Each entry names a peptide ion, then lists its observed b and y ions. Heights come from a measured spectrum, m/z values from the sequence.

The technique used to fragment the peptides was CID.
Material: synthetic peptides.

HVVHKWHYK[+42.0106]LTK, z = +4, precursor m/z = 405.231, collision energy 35
147.113 | 26.00 "y1"
168.605 | 3.00 "b3²⁺"
181.126 | 4.00 "y3²⁺"
201.124 | 3.00 "b5³⁺"
237.135 | 68.02 "b2"
248.160 | 12.00 "y2"
263.150 | 4.00 "b6³⁺"
266.179 | 16.00 "y4²⁺"
277.829 | 1.00 "y6³⁺"
301.182 | 26.00 "b5²⁺"
308.837 | 79.98 "b7³⁺"
336.203 | 21.00 "b3"
339.855 | 3.00 "y7³⁺"
347.710 | 100.00 "y5²⁺"
361.245 | 28.00 "y3"
363.191 | 28.00 "b8³⁺"
382.554 | 75.98 "y8³⁺"
394.222 | 34.01 "b6²⁺"
416.240 | 10.00 "y6²⁺"
419.893 | 56.98 "b9³⁺"
428.240 | 13.00 "y9³⁺"
457.588 | 74.02 "b10³⁺"
461.263 | 23.00 "y10³⁺"
462.751 | 58.98 "b7²⁺"
473.262 | 28.00 "b4"
491.270 | 64.01 "b11³⁺"
494.286 | 46.00 "y11³⁺"
509.279 | 62.99 "y7²⁺"
531.350 | 32.01 "y4"
544.283 | 10.00 "b8²⁺"
573.327 | 71.00 "y8²⁺"
601.357 | 3.00 "b5"
629.336 | 17.00 "b9²⁺"
641.856 | 8.00 "y9²⁺"
685.878 | 32.01 "b10²⁺"
694.413 | 36.01 "y5"
787.436 | 2.00 "b6"
831.472 | 5.00 "y6"
1017.552 | 5.00 "y7"

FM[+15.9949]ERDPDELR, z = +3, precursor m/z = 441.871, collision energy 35
175.119 | 3.06 "y1"
288.203 | 23.47 "y2"
290.631 | 3.06 "b4²⁺"
295.111 | 11.22 "b2"
315.166 | 41.85 "y5²⁺"
348.145 | 62.26 "b5²⁺"
372.680 | 2.04 "y6²⁺"
396.671 | 2.04 "b6²⁺"
417.246 | 17.35 "y3"
424.154 | 7.14 "b3"
450.730 | 10.21 "y7²⁺"
454.184 | 13.27 "b7²⁺"
515.252 | 100.00 "y8²⁺"
518.706 | 11.22 "b8²⁺"
532.273 | 9.19 "y4"
580.255 | 7.14 "b4"
588.769 | 73.49 "y9²⁺"
629.325 | 32.64 "y5"
695.282 | 15.31 "b5"
744.352 | 2.04 "y6"

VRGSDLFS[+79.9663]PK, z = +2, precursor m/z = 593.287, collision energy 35
244.166 | 43.99 "y2"
256.177 | 10.00 "b2"
258.132 | 2.00 "b5²⁺"
313.198 | 10.00 "b3"
314.674 | 8.00 "b6²⁺"
400.230 | 3.00 "b4"
411.164 | 14.00 "y3"
465.702 | 2.00 "y8²⁺"
471.708 | 28.00 "b8²⁺"
515.257 | 100.00 "b5"
520.234 | 4.00 "b9²⁺"
558.232 | 8.00 "y4"
628.341 | 27.00 "b6"
671.316 | 36.01 "y5"
775.410 | 30.00 "b7"
786.343 | 3.00 "y6"
873.375 | 10.00 "y7"
930.397 | 15.00 "y8"
942.408 | 7.00 "b8"
1039.461 | 3.00 "b9"

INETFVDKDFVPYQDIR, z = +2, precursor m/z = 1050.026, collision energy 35
403.230 | 1.00 "y3"
458.225 | 2.00 "b4"
474.245 | 3.00 "b8²⁺"
531.289 | 1.00 "y4"
605.293 | 5.00 "b5"
694.352 | 2.00 "y5"
704.361 | 7.00 "b6"
784.885 | 1.00 "b13²⁺"
791.405 | 100.00 "y6"
819.388 | 6.00 "b7"
821.417 | 3.00 "y13²⁺"
871.941 | 10.00 "y14²⁺"
890.473 | 15.00 "y7"
936.462 | 4.00 "y15²⁺"
947.483 | 3.00 "b8"
993.484 | 5.00 "y16²⁺"
1037.542 | 24.00 "y8"
1062.510 | 7.00 "b9"
1152.568 | 25.00 "y9"
1209.579 | 7.00 "b10"
1280.663 | 25.00 "y10"
1308.647 | 34.01 "b11"
1395.690 | 21.00 "y11"
1494.759 | 10.00 "y12"
1568.763 | 1.00 "b13"
1641.827 | 3.00 "y13"
1696.822 | 1.00 "b14"
1811.849 | 12.00 "b15"
1924.933 | 1.00 "b16"

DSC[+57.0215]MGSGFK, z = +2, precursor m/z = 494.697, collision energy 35
147.113 | 7.00 "y1"
203.066 | 17.00 "b2"
248.132 | 2.00 "y5²⁺"
294.181 | 10.00 "y2"
313.652 | 2.00 "y6²⁺"
351.203 | 23.00 "y3"
363.097 | 37.99 "b3"
393.667 | 89.01 "y7²⁺"
437.183 | 27.00 "y8²⁺"
438.235 | 20.00 "y4"
551.159 | 7.00 "b5"
626.297 | 100.00 "y6"
638.191 | 7.00 "b6"
695.212 | 5.00 "b7"
786.327 | 56.01 "y7"
842.281 | 14.00 "b8"

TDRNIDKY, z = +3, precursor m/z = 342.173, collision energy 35
182.081 | 17.86 "y1"
217.082 | 8.93 "b2"
244.117 | 10.71 "b4²⁺"
269.647 | 42.85 "y4²⁺"
300.659 | 19.64 "b5²⁺"
310.176 | 76.81 "y2"
326.669 | 50.00 "y5²⁺"
358.172 | 3.57 "b6²⁺"
373.183 | 3.57 "b3"
404.719 | 32.15 "y6²⁺"
422.220 | 41.06 "b7²⁺"
425.203 | 100.00 "y3"
462.233 | 98.19 "y7²⁺"
487.226 | 14.28 "b4"
538.287 | 5.36 "y4"

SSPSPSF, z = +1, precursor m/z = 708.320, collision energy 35
253.118 | 2.00 "y2"
350.171 | 41.99 "y3"
359.156 | 1.00 "b4"
437.203 | 1.00 "y4"
456.209 | 1.00 "b5"
534.256 | 100.00 "y5"
543.241 | 9.00 "b6"

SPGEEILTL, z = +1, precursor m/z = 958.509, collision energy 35
346.234 | 1.00 "y3"
371.156 | 4.00 "b4"
500.199 | 13.00 "b5"
588.360 | 2.00 "y5"
613.283 | 52.00 "b6"
726.367 | 100.00 "b7"
774.424 | 8.00 "y7"
827.415 | 60.99 "b8"
871.477 | 1.00 "y8"

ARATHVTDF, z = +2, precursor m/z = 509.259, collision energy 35
166.086 | 5.00 "y1"
269.148 | 6.00 "b5²⁺"
281.113 | 8.00 "y2"
318.682 | 14.00 "b6²⁺"
360.172 | 13.00 "y6²⁺"
369.206 | 35.01 "b7²⁺"
382.161 | 11.00 "y3"
395.690 | 1.00 "y7²⁺"
400.230 | 4.00 "b4"
426.720 | 100.00 "b8²⁺"
473.741 | 1.00 "y8²⁺"
481.229 | 6.00 "y4"
537.289 | 22.00 "b5"
618.288 | 2.00 "y5"
636.358 | 41.99 "b6"
719.336 | 2.00 "y6"
737.405 | 7.00 "b7"
790.373 | 1.00 "y7"
852.432 | 2.00 "b8"

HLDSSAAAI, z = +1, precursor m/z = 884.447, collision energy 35
366.177 | 5.00 "b3"
432.245 | 2.00 "y5"
453.209 | 3.00 "b4"
540.241 | 4.00 "b5"
611.278 | 18.01 "b6"
634.304 | 2.00 "y7"
682.315 | 60.01 "b7"
753.353 | 100.00 "b8"

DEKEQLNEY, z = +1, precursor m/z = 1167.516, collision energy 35
373.172 | 4.00 "b3"
425.167 | 4.00 "y3"
502.214 | 14.00 "b4"
538.251 | 4.00 "y4"
630.273 | 29.00 "b5"
666.309 | 18.01 "y5"
743.357 | 85.99 "b6"
795.352 | 13.00 "y6"
857.400 | 28.00 "b7"
923.447 | 60.99 "y7"
986.443 | 96.00 "b8"
1052.490 | 100.00 "y8"

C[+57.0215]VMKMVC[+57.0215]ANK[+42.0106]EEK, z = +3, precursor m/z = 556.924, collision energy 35
260.106 | 7.00 "b2"
276.155 | 2.00 "y2"
288.155 | 100.00 "y4²⁺"
345.177 | 2.00 "y5²⁺"
375.179 | 1.00 "b6²⁺"
380.695 | 1.00 "y6²⁺"
391.147 | 3.00 "b3"
455.194 | 8.00 "b7²⁺"
460.711 | 11.00 "y7²⁺"
490.713 | 6.00 "b8²⁺"
510.245 | 5.00 "y8²⁺"
519.242 | 1.00 "b4"
547.734 | 18.01 "b9²⁺"
575.304 | 3.00 "y4"
632.787 | 5.00 "b10²⁺"
639.813 | 5.00 "y10²⁺"
650.282 | 4.00 "b5"
689.346 | 10.00 "y5"
697.308 | 3.00 "b11²⁺"
705.333 | 74.02 "y11²⁺"
749.351 | 8.00 "b6"
754.867 | 4.00 "y12²⁺"
760.384 | 14.00 "y6"
761.830 | 4.00 "b12²⁺"
909.381 | 1.00 "b7"
920.414 | 9.00 "y7"

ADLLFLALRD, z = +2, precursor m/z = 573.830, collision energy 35
290.146 | 5.00 "y2"
300.155 | 3.00 "b3"
403.230 | 7.00 "y3"
413.239 | 4.00 "b4"
474.267 | 8.00 "y4"
507.311 | 100.00 "b9²⁺"
560.308 | 5.00 "b5"
587.351 | 7.00 "y5"
673.392 | 6.00 "b6"
734.420 | 12.00 "y6"
744.429 | 6.00 "b7"
847.504 | 2.00 "y7"
857.513 | 5.00 "b8"
1013.614 | 2.00 "b9"